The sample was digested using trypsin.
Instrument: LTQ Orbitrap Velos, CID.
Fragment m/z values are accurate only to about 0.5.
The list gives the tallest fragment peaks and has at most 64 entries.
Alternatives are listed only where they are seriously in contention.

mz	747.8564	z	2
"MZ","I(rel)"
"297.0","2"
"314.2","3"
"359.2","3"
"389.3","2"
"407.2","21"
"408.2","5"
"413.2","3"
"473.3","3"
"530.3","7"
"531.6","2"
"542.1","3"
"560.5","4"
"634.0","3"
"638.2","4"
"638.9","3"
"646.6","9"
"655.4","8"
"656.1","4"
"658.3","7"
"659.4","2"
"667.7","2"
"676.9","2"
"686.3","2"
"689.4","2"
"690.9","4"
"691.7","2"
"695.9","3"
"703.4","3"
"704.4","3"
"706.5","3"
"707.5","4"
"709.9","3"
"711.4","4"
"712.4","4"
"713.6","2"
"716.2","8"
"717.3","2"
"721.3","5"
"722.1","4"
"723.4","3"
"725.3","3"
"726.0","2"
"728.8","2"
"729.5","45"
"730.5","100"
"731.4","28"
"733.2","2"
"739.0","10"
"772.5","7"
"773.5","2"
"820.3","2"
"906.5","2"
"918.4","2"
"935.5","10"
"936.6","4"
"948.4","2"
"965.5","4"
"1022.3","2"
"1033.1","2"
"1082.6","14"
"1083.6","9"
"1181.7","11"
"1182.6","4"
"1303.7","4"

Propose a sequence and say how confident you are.
NAQVM(ox)YNQGNALR
Match confidence: confident, 99%

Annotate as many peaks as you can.
* 297.0 = b3-NH3
* 314.2 = b3
* 359.2 = y3
* 413.2 = b4
* 473.3 = y4
* 530.3 = y5
* 560.5 = b5
* 655.4 = y11++
* 658.3 = y6
* 659.4 = y6 M+1
* 690.9 = y12++
* 723.4 = b6
* 739.0 = precursor-H2O++
* 772.5 = y7
* 773.5 = y7 M+1
* 820.3 = b7-NH3
* 918.4 = y8-NH3
* 935.5 = y8
* 936.6 = y8 M+1
* 948.4 = b8-NH3
* 965.5 = b8
* 1082.6 = y9
* 1083.6 = y9 M+1
* 1181.7 = y10
* 1182.6 = y10 M+1
* 1303.7 = b12-NH3

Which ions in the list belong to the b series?
b3, b4, b5, b6 and b8.

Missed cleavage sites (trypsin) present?
No.

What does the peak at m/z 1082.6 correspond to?
At m/z 1082.6: y9, corresponding to the last 9 residues (MYNQGNALR), charge 1+.